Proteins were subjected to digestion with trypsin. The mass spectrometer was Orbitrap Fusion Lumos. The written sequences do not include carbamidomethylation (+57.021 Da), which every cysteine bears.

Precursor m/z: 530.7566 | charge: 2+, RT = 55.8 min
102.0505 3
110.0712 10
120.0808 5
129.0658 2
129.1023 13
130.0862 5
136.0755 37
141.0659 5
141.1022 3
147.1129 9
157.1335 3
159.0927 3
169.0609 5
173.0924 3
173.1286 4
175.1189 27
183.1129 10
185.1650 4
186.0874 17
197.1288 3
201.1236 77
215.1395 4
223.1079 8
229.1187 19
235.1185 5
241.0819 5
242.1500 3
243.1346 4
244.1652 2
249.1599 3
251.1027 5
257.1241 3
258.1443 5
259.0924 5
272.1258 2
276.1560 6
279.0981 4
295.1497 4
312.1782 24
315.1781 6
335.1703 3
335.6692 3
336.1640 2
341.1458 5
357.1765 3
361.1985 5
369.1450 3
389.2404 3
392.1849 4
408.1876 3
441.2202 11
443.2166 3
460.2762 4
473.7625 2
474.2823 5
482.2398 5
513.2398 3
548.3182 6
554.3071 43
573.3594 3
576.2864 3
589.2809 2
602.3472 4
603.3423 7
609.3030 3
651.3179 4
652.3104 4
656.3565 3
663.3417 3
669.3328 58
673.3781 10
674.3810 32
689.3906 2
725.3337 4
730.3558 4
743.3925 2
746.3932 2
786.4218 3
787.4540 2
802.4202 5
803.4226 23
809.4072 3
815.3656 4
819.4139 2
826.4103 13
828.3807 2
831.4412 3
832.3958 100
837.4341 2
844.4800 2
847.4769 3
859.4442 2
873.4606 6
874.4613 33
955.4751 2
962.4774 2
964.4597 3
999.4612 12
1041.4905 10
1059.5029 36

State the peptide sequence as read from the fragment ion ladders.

Precursor (2+) at m/z 530.7566: neutral mass 1059.499 Da.

The y-ion series, read from the C-terminus, with a start of 19.018 (water plus a proton):
y1 175.1189: +156.1011 = R
y2 312.1782: +137.0593 = H
y3 441.2202: +129.0420 = E
y4 554.3071: +113.0869 = L/I
y5 669.3328: +115.0257 = D
y6 832.3958: +163.0630 = Y
Last y ion to whole peptide (MH+): 228.11 = a gap that could be D + L/I, or E + V, or M + P

Starting from a proton (1.007), the b series reads from the N-terminus:
b2 229.1187: +228.1114 = a gap that could be D + L/I, or E + V, or M + P
b3 392.1849: +163.0662 = Y

Combined: [gap 228.1114]YDLEHR. These steps give only the mass of each gap. Each L may be isoleucine.

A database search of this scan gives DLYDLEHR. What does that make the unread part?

Gap 228.1114 -> DL (228.111)
Total: 1059.499 Da calculated, 1059.499 Da from the precursor.

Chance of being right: 99%
Annotation: 110.0712 -> immonium H | 136.0755 -> immonium Y | 175.1189 -> y1 | 201.1236 -> a2 | 215.1395 -> int LE-CO | 229.1187 -> b2 | 243.1346 -> int LE | 251.1027 -> int YD-CO | 279.0981 -> int YD | 295.1497 -> y2-NH3 | 312.1782 -> y2 | 335.1703 -> y5^2+ | 392.1849 -> b3 | 408.1876 -> y6-NH3^2+ | 441.2202 -> y3 | 554.3071 -> y4 | 651.3179 -> y5-H2O | 652.3104 -> y5-NH3 | 669.3328 -> y5 | 815.3656 -> y6-NH3 | 832.3958 -> y6
Likely also present: ANAEAQLWR, charge 2, m/z 529.77; its peaks: 186.0874 -> b2 | 257.1241 -> b3 | 361.1985 -> y2 | 474.2823 -> y3 | 673.3781 -> y5 | 802.4202 -> y6 | 873.4606 -> y7